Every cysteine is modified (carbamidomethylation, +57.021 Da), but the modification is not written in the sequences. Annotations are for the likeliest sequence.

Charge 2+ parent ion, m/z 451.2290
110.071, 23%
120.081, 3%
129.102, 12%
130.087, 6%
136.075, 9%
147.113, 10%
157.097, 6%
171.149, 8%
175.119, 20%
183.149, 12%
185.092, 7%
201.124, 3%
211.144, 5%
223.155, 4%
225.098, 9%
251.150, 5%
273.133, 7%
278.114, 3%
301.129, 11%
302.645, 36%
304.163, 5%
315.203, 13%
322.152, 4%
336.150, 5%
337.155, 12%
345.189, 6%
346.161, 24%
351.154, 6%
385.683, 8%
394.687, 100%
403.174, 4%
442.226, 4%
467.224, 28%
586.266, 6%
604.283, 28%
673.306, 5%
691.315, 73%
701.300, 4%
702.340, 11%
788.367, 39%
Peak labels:
y1 +R	175.119
y2 +E	304.163
y3 +Y	467.224
y4 +H	604.283
y4²⁺	302.645
y5 +S	691.315
y5²⁺	346.161
y6 +P	788.367
y6²⁺	394.687
b2 +LP	211.144
y5-H2O	673.306
y5-H2O²⁺	337.155
y6-H2O²⁺	385.683
a2	183.149
parent-H2O²⁺	442.226
PS-CO internal	157.097
PS internal	185.092
SH internal	225.098
HY-CO internal	273.133
HY internal	301.129
PSH internal	322.152
Imm-H	110.071
Imm-Y	136.075
Leading candidate: LPSHYER
Match probability: 99%
Intensity explained: 81%
Bond coverage: 6 of 6
From protein: Pre-mRNA-processing-splicing factor 8 (PRPF8, Q6P2Q9)
Position in protein: 2252-2258
Organism: Homo sapiens
Measured neutral mass: 900.443 Da

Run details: Sample: Homo sapiens. Which fragmentation method? HCD.